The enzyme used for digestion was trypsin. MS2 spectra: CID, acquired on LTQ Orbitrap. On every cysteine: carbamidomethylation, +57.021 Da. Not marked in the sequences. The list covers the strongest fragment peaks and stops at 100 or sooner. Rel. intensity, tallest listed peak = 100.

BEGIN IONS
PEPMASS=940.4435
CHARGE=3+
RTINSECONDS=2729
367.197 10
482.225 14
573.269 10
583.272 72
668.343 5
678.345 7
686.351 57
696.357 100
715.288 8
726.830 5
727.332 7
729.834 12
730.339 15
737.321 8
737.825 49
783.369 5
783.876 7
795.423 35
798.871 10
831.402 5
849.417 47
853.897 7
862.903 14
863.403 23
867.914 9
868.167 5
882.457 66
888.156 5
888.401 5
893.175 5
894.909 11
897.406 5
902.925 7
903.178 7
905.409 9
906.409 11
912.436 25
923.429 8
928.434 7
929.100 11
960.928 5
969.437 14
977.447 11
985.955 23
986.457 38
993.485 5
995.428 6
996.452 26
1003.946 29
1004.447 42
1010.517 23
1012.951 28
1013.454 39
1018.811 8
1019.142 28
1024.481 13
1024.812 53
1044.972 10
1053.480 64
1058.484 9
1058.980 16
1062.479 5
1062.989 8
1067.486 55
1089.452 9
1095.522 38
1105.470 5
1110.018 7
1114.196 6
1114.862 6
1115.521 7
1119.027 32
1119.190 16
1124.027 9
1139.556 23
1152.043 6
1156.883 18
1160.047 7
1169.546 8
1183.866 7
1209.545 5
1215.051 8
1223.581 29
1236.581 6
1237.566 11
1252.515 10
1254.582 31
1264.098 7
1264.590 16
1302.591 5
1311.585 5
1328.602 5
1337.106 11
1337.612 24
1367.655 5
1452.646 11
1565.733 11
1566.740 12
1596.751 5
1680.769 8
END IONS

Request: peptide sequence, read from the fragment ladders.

The neutral mass is 2818.309 Da for the 3+ precursor at m/z 940.4435.

From a start of water plus a proton (19.018), the y ions read from the C-terminal end:
y ion 367.197: +348.179 = a gap (residues unknown)
y ion 482.225: +115.028 = D
y ion 583.272: +101.047 = T
y ion 696.357: +113.085 = L/I
y ion 795.423: +99.066 = V
y ion 882.457: +87.034 = S
y ion 1010.517: +128.060 = Q
y ion 1139.556: +129.039 = E
y ion 1254.582: +115.026 = D
y ion 1596.751: +342.169 = a gap (could be R + W, in either order)
Delta (MH+ - last y): 1222.56 = a gap (residues unknown)

Beginning at a proton (1.007), read the b ions from the N-terminus:
b ion 573.269: +572.262 = a gap (residues unknown)
b ion 686.351: +113.082 = L/I
b ion 849.417: +163.066 = Y
b ion 996.452: +147.035 = M(+15.99)
b ion 1095.522: +99.070 = V
b ion 1223.581: +128.059 = Q
b ion 1337.612: +114.031 = N
b ion 1452.646: +115.034 = D
b ion 1565.733: +113.087 = L/I
b ion 1680.769: +115.036 = D

From these steps alone: <gap 572.262>LYM(+15.99)VQNDLDEQSVLTD<gap 348.179>. Any L could be I.

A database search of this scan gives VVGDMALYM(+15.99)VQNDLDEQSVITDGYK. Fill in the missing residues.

Gap 572.262 -> VVGDMA (572.263)
Gap 348.179 -> GYK (348.180)
Calculated mass 2818.304 Da; observed 2818.309 Da.

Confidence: 0.99
Fragment assignments: 367.197 -> y3; 482.225 -> y4; 583.272 -> y5; 696.357 -> y6; 795.423 -> y7; 882.457 -> y8; 1010.517 -> y9; 1139.556 -> y10; 1254.582 -> y11; 1596.751 -> y14; 798.871 -> y14^2+; 862.903 -> y15^2+; 912.436 -> y16^2+; 985.955 -> y17^2+; 1067.486 -> y18^2+; 1124.027 -> y19^2+; 573.269 -> b6; 686.351 -> b7; 849.417 -> b8; 996.452 -> b9; 1095.522 -> b10; 1223.581 -> b11; 1337.612 -> b12; 1452.646 -> b13; 1565.733 -> b14; 1680.769 -> b15; 678.345 -> y6-H2O; 993.485 -> y9-NH3; 1236.581 -> y11-H2O; 1237.566 -> y11-NH3; 853.897 -> y15-H2O^2+; 977.447 -> y17-NH3^2+; 1058.484 -> y18-H2O^2+; 1058.980 -> y18-NH3^2+; 1115.521 -> y19-NH3^2+; 668.343 -> b7-H2O; 831.402 -> b8-H2O; 863.403 -> y15^2+ isotope; 986.457 -> y17^2+ isotope; 1566.740 -> b14 isotope